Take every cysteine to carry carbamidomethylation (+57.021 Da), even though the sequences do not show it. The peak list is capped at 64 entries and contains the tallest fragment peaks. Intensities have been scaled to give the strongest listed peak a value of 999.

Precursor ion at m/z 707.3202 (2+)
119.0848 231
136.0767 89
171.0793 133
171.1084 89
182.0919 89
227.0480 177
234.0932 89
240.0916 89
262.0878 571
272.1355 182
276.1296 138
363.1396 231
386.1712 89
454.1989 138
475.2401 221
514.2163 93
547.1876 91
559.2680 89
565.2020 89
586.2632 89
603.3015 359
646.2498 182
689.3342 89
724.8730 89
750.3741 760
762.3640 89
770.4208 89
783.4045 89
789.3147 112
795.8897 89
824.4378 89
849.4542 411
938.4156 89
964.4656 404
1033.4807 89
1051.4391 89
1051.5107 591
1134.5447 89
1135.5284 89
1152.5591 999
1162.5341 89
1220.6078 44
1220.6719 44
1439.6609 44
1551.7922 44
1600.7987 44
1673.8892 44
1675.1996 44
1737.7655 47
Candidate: TCTSDVFQEQAK
Confidence: 99%
Alternative assignments: nothing close
PTMs: only the fixed ones
Precursor mass error: +1.2 ppm
Bonds covered: 6 of 11
From protein: Uncharacterized protein LOC109067517 isoform X1 (LOC109067517, A0A9Q9Y7S7)
Order not shown by the fragments: T1-C2, Q8-K12
Interpreted peaks:
m/z 234.0932: a2
m/z 262.0878: b2
m/z 363.1396: b3
m/z 386.1712: int(QEQ)
m/z 547.1876: b5-H2O
m/z 565.2020: b5
m/z 603.3015: y5
m/z 646.2498: b6-H2O
m/z 750.3741: y6
m/z 849.4542: y7
m/z 964.4656: y8
m/z 1033.4807: y9-H2O
m/z 1051.5107: y9
m/z 1134.5447: y10-H2O
m/z 1135.5284: y10-NH3
m/z 1152.5591: y10

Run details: In terms of species, the sample is from Cyprinus carpio. Conditions of this sample: material: skin mucus; treatment: Ichthyophthirius multifiliis exposure by cohabitation; time: 9 days post-exposure; group: exposed 9 days. The digest was prepared with trypsin. These spectra were measured on TripleTOF 5600.